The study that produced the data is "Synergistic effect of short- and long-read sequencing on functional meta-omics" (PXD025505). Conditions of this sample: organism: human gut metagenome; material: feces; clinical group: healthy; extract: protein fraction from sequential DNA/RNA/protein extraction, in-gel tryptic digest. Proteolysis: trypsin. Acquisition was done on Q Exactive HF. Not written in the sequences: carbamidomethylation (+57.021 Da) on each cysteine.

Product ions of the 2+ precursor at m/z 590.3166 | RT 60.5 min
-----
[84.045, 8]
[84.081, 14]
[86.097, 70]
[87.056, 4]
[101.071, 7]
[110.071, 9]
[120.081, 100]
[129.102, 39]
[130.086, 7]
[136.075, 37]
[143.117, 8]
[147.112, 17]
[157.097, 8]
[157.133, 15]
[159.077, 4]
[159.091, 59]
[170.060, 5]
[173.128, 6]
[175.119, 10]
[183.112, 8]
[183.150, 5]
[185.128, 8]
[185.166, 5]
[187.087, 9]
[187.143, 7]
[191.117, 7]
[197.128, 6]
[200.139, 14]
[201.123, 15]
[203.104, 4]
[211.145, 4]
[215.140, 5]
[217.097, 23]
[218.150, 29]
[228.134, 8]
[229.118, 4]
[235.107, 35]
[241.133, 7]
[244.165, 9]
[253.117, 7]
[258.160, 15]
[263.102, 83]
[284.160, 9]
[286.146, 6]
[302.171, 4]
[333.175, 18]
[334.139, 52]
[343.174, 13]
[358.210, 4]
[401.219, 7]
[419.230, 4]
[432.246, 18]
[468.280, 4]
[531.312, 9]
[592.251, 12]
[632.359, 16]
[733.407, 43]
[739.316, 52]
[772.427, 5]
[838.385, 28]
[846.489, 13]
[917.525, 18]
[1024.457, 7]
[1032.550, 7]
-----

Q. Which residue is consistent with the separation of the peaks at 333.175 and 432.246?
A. Peak-to-peak difference 99.071; matches valine (V), residue mass 99.068.

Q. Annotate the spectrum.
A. 84.081 imm. K-17 | 86.097 imm. L/I | 120.081 imm. F | 129.102 y(1)-18 | 130.086 y(1)-17 | 147.112 y(1) | 157.133 internal-AL-28 | 185.128 internal-AL | 187.143 internal-LT-28 | 197.128 internal-LT-18 | 200.139 y(2)-18 | 201.123 y(2)-17 | 203.104 internal-TT | 215.140 internal-LT | 218.150 y(2) | 235.107 a(2) | 263.102 b(2) | 284.160 internal-TTV-18 | 302.171 internal-TTV | 333.175 y(3) | 334.139 b(3) | 432.246 y(4) | 531.312 y(5) | 632.359 y(6) | 733.407 y(7) | 846.489 y(8) | 917.525 y(9) | 1032.550 y(10)

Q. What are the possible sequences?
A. FDALTTVVDAK 0.99

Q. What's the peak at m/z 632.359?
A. At m/z 632.359 the ion is y(6), which denotes the last 6 residues (TVVDAK), charge 1+.

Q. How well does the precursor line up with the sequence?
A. The calculated m/z is 590.3164, so the error is +0.3 ppm.

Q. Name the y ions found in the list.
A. y1, y2, y3, y4, y5, y6, y7, y8, y9 and y10.